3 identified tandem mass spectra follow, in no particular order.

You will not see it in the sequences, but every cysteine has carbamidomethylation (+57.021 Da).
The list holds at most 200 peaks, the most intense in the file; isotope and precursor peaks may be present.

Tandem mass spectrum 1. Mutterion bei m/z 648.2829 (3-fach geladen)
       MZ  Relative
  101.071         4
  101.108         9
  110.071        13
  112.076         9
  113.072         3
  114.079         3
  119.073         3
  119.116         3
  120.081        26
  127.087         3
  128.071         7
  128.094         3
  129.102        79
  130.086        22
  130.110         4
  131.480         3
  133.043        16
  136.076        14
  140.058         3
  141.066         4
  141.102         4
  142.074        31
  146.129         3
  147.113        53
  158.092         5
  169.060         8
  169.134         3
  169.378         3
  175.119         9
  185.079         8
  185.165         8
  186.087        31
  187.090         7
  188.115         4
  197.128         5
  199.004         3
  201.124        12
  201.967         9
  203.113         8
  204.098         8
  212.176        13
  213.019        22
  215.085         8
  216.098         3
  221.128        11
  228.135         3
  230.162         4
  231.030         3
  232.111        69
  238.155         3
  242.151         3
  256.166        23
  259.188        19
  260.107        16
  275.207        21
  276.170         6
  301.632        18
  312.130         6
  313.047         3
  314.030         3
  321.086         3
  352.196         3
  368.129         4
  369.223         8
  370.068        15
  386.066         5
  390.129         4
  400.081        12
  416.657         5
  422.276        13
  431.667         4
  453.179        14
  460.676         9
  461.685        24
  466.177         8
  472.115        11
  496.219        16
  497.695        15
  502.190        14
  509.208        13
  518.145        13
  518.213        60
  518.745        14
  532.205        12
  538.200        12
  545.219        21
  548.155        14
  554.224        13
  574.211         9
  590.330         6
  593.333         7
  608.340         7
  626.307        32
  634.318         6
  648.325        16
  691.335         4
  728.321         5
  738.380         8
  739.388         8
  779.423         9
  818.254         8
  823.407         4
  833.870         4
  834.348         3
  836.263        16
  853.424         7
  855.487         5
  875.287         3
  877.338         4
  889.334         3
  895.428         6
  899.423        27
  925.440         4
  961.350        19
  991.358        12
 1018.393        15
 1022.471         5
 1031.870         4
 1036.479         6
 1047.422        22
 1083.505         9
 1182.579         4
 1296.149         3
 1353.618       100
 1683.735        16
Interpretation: CVNTDPGYHCLPCPPR
Chance of being right: 0.99
Identified fragments:
m/z 110.071: immonium H
m/z 133.043: a(1)+
m/z 136.076: immonium Y
m/z 158.092: y(1)-NH3+
m/z 175.119: y(1)+
m/z 232.111: a(2)+
m/z 260.107: b(2)+
m/z 352.196: y(3)-NH3+
m/z 369.223: y(3)+
m/z 518.745: y(8)++
m/z 626.307: y(5)+
m/z 728.321: int PGYHCL
m/z 739.388: y(6)+
m/z 899.423: y(7)+
m/z 1036.479: y(8)+
m/z 1353.618: y(11)+
m/z 1683.735: y(14)+

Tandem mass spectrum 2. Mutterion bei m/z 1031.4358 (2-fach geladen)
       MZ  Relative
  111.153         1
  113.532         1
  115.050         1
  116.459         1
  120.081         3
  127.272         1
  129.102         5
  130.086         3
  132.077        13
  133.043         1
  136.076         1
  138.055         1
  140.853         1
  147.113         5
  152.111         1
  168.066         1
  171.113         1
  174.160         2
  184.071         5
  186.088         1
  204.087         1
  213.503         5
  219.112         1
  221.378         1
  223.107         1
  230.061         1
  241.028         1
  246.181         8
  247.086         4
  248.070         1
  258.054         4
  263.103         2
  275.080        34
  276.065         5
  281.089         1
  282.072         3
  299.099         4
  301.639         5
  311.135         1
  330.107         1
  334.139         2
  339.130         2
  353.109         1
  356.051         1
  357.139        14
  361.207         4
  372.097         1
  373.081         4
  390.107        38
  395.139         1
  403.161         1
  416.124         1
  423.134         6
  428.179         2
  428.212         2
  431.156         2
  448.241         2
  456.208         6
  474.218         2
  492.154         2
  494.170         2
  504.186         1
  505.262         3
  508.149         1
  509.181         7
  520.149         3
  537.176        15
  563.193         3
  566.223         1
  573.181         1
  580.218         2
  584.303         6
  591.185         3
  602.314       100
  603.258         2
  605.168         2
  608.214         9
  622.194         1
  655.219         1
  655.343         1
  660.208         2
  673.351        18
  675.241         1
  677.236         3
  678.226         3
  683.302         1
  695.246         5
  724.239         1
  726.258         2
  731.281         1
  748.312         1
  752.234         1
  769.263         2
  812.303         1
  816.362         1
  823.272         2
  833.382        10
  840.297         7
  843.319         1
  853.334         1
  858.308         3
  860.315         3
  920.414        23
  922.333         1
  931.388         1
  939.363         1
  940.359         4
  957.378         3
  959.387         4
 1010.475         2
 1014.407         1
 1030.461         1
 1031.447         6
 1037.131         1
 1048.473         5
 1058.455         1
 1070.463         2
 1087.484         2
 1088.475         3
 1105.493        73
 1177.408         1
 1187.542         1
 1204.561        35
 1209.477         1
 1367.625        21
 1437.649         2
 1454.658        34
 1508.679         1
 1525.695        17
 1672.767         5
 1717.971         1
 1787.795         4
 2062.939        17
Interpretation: NCDFASYVGQSCAPGSDVK
Chance of being right: 0.99
Identified fragments:
m/z 120.081: immonium F
m/z 129.102: y(1)-H2O+
m/z 130.086: y(1)-NH3+
m/z 133.043: immonium C(cam)
m/z 136.076: immonium Y
m/z 147.113: y(1)+
m/z 186.088: int GQ
m/z 219.112: int FA
m/z 230.061: int SC-H2O
m/z 246.181: y(2)+
m/z 247.086: a(2)+
m/z 248.070: int SC
m/z 258.054: b(2)-NH3+
m/z 263.103: int DF
m/z 275.080: b(2)+
m/z 276.065: int CD
m/z 334.139: int DFA
m/z 357.139: int PGSD
m/z 361.207: y(3)+
m/z 372.097: b(3)-H2O+
m/z 373.081: b(3)-NH3+
m/z 390.107: b(3)+
m/z 423.134: int CDF
m/z 448.241: y(4)+
m/z 456.208: int PGSDV
m/z 494.170: int CDFA
m/z 505.262: y(5)+
m/z 509.181: a(4)+
m/z 520.149: b(4)-NH3+
m/z 537.176: b(4)+
m/z 580.218: a(5)+
m/z 584.303: y(6)-H2O+
m/z 591.185: b(5)-NH3+
m/z 602.314: y(6)+
m/z 608.214: b(5)+
m/z 655.343: y(7)-H2O+
m/z 673.351: y(7)+
m/z 677.236: b(6)-H2O+
m/z 695.246: b(6)+
m/z 816.362: y(8)-NH3+
m/z 833.382: y(8)+
m/z 840.297: b(7)-H2O+
m/z 858.308: b(7)+
m/z 920.414: y(9)+
m/z 939.363: b(8)-H2O+
m/z 940.359: b(8)-NH3+
m/z 957.378: b(8)+
m/z 1014.407: b(9)+
m/z 1048.473: y(10)+
m/z 1087.484: y(11)-H2O+
m/z 1088.475: y(11)-NH3+
m/z 1105.493: y(11)+
m/z 1187.542: y(12)-NH3+
m/z 1204.561: y(12)+
m/z 1367.625: y(13)+
m/z 1454.658: y(14)+
m/z 1508.679: y(15)-NH3+
m/z 1525.695: y(15)+
m/z 1672.767: y(16)+
m/z 1787.795: y(17)+

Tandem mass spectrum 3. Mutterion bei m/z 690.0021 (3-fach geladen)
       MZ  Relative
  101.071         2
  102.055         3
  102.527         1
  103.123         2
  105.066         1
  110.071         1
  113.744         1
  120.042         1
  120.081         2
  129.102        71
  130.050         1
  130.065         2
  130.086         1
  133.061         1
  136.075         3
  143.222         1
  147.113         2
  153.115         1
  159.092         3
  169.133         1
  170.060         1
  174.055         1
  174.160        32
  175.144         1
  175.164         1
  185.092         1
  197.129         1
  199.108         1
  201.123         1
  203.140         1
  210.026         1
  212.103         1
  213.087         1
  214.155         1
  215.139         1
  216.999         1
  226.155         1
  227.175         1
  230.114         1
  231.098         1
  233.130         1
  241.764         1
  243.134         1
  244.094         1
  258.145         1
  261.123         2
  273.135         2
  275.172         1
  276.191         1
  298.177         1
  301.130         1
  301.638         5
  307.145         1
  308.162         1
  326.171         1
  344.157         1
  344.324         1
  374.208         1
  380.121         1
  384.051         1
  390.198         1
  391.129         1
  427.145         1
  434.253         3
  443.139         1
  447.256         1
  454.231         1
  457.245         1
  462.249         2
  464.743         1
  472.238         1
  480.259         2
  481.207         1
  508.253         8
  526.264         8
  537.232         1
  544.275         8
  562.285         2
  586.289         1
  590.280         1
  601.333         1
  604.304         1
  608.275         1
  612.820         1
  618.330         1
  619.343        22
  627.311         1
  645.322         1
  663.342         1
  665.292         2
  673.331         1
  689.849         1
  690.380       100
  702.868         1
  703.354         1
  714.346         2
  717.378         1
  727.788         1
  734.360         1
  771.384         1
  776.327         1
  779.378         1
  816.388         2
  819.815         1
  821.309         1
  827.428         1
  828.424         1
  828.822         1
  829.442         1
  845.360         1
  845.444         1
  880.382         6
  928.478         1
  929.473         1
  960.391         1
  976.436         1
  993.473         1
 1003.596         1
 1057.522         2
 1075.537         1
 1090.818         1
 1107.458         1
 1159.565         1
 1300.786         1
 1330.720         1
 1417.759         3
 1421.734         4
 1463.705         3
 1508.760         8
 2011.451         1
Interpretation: QTLEPYLTEISQQM(+15.99)DQK
Chance of being right: 0.90
Identified fragments:
m/z 101.071: a(1)+
m/z 102.055: immonium E
m/z 129.102: y(1)-H2O+
m/z 130.086: y(1)-NH3+
m/z 136.075: immonium Y
m/z 147.113: y(1)+
m/z 212.103: b(2)-H2O+
m/z 213.087: b(2)-NH3+
m/z 230.114: b(2)+
m/z 258.145: y(2)-NH3+
m/z 275.172: y(2)+
m/z 326.171: b(3)-NH3+
m/z 390.198: y(3)+
m/z 454.231: b(4)-H2O+
m/z 472.238: b(4)+
m/z 537.232: y(4)+
m/z 665.292: y(5)+
m/z 714.346: b(6)-H2O+
m/z 776.327: y(6)-NH3+
m/z 816.388: y(7)-CH4SO+
m/z 827.428: b(7)-H2O+
m/z 845.444: b(7)+
m/z 880.382: y(7)+
m/z 928.478: b(8)-H2O+
m/z 929.473: y(8)-CH4SO+
m/z 976.436: y(8)-NH3+
m/z 993.473: y(8)+
m/z 1057.522: b(9)-H2O+
m/z 1075.537: b(9)+
m/z 1159.565: y(10)-CH4SO+

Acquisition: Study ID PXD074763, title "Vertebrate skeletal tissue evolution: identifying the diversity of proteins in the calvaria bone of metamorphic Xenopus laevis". The biological source of the sample is Xenopus laevis. Stage NF60 calvaria cleaned with collagenase/trypsin and dried, chondroitinase-treated, then extracted sequentially with 4 M guanidine (E1) and 0.5 M EDTA (E2). SP3 cleanup and trypsin digestion, reversed-phase nanoLC on UltiMate 3000 with Q Exactive HF-X, HCD. The digest was prepared with trypsin. Instrument for these spectra: Q Exactive HF-X. The software merged each recognised isotope cluster into one peak at charge 1.